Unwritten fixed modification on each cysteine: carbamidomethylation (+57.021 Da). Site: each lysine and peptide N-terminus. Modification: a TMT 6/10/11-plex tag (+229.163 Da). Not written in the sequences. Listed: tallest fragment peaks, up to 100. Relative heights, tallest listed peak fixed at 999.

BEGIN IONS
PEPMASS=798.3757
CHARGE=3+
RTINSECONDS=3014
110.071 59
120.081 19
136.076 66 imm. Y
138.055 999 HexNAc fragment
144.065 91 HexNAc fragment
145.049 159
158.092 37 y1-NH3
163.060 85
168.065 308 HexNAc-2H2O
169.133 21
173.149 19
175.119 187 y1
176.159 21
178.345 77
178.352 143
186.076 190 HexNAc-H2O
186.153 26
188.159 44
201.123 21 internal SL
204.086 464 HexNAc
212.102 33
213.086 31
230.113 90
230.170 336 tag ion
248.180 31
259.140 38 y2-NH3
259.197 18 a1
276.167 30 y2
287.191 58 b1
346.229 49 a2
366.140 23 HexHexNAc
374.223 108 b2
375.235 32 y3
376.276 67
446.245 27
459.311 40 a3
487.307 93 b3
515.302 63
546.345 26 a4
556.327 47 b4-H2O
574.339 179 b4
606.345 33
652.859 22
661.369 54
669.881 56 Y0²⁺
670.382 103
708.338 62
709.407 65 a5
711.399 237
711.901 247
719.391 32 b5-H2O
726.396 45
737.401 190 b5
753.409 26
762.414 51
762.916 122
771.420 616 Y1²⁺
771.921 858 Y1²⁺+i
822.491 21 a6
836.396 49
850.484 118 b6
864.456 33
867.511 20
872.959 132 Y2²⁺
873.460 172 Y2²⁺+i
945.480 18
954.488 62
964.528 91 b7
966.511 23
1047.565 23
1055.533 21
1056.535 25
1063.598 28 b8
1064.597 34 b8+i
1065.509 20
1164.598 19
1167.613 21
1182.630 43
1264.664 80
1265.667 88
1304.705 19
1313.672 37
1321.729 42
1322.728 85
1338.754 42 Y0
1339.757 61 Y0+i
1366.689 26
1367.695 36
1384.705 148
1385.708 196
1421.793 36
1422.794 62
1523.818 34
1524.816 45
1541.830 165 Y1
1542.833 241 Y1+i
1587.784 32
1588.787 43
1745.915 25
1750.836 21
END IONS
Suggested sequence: GSLSYLN(+1054.37)VTR
Chance of being right: 90%
Next best: nothing close
Monoisotopic mass: 2392.1206 Da
Mass error: -6.4 ppm
Share of listed intensity explained: 65%
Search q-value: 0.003
Source protein: Cathepsin D (CTSD, P07339)
Protein positions: 257-266
Species: Homo sapiens
Neutral mass: 2392.105 Da
Residues whose order the peaks leave open: none

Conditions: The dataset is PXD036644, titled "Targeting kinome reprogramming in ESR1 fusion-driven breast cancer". Species listed for the study: Homo sapiens and Mus musculus. Sample details: material: patient-derived xenograft tumor; clinical group: ER-positive breast cancer; fraction: 05. For digestion, trypsin was used. The measurements used LTQ Orbitrap as the mass spectrometer and HCD for fragmentation.